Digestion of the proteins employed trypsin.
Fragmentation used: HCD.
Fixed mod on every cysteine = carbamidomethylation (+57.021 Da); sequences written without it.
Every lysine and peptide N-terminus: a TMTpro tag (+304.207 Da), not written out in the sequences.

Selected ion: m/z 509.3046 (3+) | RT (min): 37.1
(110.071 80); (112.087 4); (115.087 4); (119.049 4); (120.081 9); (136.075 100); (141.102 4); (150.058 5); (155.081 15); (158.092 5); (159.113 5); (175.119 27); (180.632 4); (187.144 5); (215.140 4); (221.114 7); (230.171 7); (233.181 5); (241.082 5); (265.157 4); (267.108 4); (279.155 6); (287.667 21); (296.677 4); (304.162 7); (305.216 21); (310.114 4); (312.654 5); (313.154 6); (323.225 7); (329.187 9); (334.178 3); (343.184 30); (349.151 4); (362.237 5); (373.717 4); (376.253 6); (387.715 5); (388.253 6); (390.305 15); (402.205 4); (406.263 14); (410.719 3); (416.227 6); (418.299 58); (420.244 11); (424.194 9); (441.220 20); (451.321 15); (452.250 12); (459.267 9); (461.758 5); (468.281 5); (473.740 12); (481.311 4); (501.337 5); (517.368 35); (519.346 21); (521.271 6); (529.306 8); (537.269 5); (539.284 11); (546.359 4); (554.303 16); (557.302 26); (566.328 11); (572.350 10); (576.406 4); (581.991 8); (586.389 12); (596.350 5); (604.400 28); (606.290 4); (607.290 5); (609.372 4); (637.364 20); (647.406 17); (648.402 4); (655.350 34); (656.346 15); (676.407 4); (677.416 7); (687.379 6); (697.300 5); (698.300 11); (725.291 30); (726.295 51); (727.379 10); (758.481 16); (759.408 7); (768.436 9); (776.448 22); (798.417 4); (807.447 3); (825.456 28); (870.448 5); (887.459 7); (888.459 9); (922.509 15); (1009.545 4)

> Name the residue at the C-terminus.
Arginine (R)

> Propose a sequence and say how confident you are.
IVSPGLTIHER
ID confidence: confident

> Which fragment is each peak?
110.071,imm H
112.087,imm R-NH3
158.092,y1-NH3
175.119,y1
221.114,y3++
304.162,y2
305.216,tag ion
390.305,a1
418.299,b1
424.194,y3-NH3
441.220,y3
461.758,y8++
517.368,b2
537.269,y4-NH3
554.303,y4
576.406,a3
586.389,b3-H2O
604.400,b3
655.350,y5
676.407,b10++
758.481,b5
768.436,y6
807.447,y7-H2O
825.456,y7
922.509,y8
1009.545,y9

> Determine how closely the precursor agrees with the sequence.
The deviation from the calculated m/z of 509.3056 is -1.9 ppm.

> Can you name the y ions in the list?
y1, y2, y3, y4, y5, y6, y7, y8 and y9.